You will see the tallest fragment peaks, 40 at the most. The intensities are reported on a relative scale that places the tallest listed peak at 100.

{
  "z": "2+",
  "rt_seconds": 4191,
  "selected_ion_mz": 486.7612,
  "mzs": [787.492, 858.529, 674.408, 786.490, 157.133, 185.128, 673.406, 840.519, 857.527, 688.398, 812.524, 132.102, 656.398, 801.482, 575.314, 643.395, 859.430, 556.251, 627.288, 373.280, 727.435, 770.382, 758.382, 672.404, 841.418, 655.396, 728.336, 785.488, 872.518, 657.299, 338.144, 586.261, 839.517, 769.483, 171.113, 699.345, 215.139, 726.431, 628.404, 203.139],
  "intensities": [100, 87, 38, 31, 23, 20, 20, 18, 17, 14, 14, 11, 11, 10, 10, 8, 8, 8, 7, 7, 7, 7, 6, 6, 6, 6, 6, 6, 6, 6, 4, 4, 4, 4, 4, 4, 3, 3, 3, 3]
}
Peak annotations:
185.128,y2-H2O
132.102,y1
859.430,y8
770.382,b7
758.382,y7
841.418,b8
699.345,b6
215.139,b2
203.139,y2
Putative peptide: LTAEHFAAL
Estimated confidence: 0.90
Mods: none
Elemental formula: C45H69N11O13
Monoisotopic mass: 971.5076 Da
Matched intensity: 12%
Bond coverage: 5 of 8
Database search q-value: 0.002
Protein's organism: Homo sapiens

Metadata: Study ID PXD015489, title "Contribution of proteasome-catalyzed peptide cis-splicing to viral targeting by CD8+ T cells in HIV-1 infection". The biological source of the sample is Homo sapiens. The sample: strain: CD4.221 HLA-C*03:03 transfectant; material: B cell line cells; treatment: HIV-1 NL4-3 infection; extract: HLA class I-bound peptides (W6/32 immunoprecipitation). Protease digestion: not performed. Source instrument: Orbitrap Fusion Lumos.